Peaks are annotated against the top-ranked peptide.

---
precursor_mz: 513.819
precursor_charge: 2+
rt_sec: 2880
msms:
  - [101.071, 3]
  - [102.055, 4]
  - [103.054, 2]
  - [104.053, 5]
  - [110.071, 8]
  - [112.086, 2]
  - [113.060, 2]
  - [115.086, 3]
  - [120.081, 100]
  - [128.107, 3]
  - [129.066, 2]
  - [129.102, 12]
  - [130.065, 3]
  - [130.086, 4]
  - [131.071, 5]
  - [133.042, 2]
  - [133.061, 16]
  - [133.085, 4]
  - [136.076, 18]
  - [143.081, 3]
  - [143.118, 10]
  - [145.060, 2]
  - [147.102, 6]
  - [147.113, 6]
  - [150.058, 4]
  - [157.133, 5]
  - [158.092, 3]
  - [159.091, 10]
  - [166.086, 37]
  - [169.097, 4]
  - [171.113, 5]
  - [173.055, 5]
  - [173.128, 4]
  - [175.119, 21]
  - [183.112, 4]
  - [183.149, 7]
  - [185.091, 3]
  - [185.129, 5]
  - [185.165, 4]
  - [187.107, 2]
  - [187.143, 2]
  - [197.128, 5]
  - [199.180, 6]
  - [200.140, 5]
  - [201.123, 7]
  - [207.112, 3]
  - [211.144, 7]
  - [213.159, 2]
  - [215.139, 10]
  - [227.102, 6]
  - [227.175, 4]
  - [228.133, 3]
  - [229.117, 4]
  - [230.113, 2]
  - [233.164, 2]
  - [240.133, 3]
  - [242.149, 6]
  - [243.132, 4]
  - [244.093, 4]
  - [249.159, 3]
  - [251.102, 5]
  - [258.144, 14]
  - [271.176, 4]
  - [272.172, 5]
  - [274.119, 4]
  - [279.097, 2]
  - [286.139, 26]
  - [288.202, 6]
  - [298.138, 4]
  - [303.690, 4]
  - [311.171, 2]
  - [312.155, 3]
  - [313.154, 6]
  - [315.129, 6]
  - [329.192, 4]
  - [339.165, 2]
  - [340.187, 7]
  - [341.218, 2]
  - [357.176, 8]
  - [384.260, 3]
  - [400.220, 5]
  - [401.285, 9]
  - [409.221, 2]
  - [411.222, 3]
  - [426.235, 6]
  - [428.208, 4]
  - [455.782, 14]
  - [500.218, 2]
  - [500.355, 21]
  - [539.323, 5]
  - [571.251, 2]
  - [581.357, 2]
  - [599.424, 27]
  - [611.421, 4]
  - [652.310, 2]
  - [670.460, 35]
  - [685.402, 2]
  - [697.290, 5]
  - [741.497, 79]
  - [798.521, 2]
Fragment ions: 175.119 -> y1 +R; 288.202 -> y2 +L; 401.285 -> y3 +L; 500.355 -> y4 +V; 599.424 -> y5 +V; 670.460 -> y6 +A; 741.497 -> y7 +A; 173.055 -> b2 +DG; 286.139 -> b3 +I; 357.176 -> b4 +A; 428.208 -> b5 +A; 158.092 -> y1-NH3; 271.176 -> y2-NH3; 384.260 -> y3-NH3; 339.165 -> b4-H2O; 145.060 -> a2; 258.144 -> a3; 400.220 -> a5; 242.149 -> int GIA; 341.218 -> int AAVV; 112.086 -> imm. R-NH3
Proposed peptide: DGIAAVVLLR, probability 0.99
Theoretical neutral mass: 1025.6233 Da | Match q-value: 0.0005 | Residues the ladder does not order: D1-G2

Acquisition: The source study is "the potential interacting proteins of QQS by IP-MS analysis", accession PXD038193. The sample material stems from Arabidopsis thaliana. The sample: material: anthers; time: flower stage 12-15; genotype: QQS overexpression (35S:QQS-Flag); extract: anti-FLAG immunoprecipitation. Proteolytic enzyme: trypsin. Tandem mass spectra were obtained on LTQ by means of HCD fragmentation.